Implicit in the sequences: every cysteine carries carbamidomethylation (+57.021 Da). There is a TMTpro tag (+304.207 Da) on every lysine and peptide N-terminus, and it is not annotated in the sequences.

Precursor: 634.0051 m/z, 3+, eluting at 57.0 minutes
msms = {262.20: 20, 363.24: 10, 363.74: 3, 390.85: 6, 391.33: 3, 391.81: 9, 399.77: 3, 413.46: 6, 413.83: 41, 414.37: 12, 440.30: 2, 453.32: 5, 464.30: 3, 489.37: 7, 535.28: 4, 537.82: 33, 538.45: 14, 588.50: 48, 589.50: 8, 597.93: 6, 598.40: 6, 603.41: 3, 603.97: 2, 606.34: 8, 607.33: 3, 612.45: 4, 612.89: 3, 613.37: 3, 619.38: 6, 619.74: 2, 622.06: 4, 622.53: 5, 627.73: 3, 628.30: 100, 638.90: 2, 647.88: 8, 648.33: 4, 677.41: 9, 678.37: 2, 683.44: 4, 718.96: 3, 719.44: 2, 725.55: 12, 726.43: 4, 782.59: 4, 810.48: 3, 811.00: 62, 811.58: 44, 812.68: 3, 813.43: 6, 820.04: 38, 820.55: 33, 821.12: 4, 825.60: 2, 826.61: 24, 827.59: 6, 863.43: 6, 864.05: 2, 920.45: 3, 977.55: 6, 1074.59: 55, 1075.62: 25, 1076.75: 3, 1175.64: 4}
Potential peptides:
#1 AIVHTPGGWAAASDSR 99%
Molecular formula: C77[13C]7H131N23[15N]2O25; Theoretical neutral mass: 1898.9923 Da; Error: +0.6 ppm; Matched intensity: 70%; Backbone bonds with an ion: 10 of 15; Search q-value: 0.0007; Protein's organism: Macaca mulatta; Observed mass: 1898.993 Da; Cleavage: one end was not made by the enzyme
Explained peaks: {"262.20": "y2+", "363.24": "b4++", "413.83": "b5++", "464.30": "y4+", "535.28": "y5+", "537.82": "y11++", "588.50": "b3+ or y12++", "606.34": "y6+", "607.33": "y6+ iso1", "612.45": "b9++", "628.30": "precursor-H2O+++", "647.88": "b10++ or y13-H2O++", "677.41": "y7+", "678.37": "y7+ iso1", "683.44": "b11++", "718.96": "b12++", "725.55": "b4+", "726.43": "b4+ iso1", "811.00": "b14-H2O++", "820.04": "b14++", "826.61": "b5+", "827.59": "b5+ iso1", "863.43": "y8+", "920.45": "y9+", "977.55": "y10+", "1074.59": "y11+", "1075.62": "y11+ iso1", "1175.64": "y12+"}

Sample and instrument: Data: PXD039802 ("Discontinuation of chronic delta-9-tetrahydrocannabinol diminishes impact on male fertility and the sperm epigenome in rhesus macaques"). Organism of origin: Macaca mulatta. Adult male rhesus macaques consumed daily THC edibles with stepwise dose increases, then stopped THC; each animal served as its own control. Seminal fluid was sampled before THC, at moderate and heavy THC doses, and after discontinuation, and compared by TMT quantitative proteomics. Recorded for this sample: run type: fraction series; material: seminal fluid; mixed conditions: pre-THC, moderate THC, heavy THC and post-discontinuation samples plus pooled reference. Protease used: trypsin. MS used: Orbitrap Fusion. The fragment scans are low resolution (about ±0.5 m/z).